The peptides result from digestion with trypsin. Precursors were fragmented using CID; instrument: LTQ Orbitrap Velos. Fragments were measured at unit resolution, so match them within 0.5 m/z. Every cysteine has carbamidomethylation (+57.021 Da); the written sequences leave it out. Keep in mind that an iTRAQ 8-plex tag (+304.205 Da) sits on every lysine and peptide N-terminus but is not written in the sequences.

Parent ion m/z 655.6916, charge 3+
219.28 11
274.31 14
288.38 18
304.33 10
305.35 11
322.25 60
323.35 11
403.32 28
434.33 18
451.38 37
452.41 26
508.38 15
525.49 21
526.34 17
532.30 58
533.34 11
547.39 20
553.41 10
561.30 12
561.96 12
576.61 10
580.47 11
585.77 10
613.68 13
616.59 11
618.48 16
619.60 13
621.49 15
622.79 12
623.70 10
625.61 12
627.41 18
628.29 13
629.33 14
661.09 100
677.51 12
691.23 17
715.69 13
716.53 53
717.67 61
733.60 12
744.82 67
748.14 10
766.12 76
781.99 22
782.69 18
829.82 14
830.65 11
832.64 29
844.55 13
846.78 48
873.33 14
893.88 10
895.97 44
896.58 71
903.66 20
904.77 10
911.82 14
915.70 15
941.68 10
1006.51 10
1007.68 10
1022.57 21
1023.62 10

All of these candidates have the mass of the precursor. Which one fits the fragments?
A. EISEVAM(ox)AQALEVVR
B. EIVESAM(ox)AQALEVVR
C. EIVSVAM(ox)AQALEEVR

Option C: EIVSVAM(ox)AQALEEVR.

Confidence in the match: confident, 99%
Peak assignments: b10++ (661.09), b11++ (717.67), y4 (532.30), y6 (716.53), b13++ (846.78), b14++ (895.97), b5 (832.64), y3 (403.32), b12++ (781.99), b2 (547.39), b6 (903.66), b1 (434.33), y5-H2O (627.41), a3 (618.48), y8 (915.70), y2 (274.31), y7 (844.55), b9++ (625.61), b8++ (561.30), b4 (733.60), y4 isotope (533.34), b6 isotope (904.77)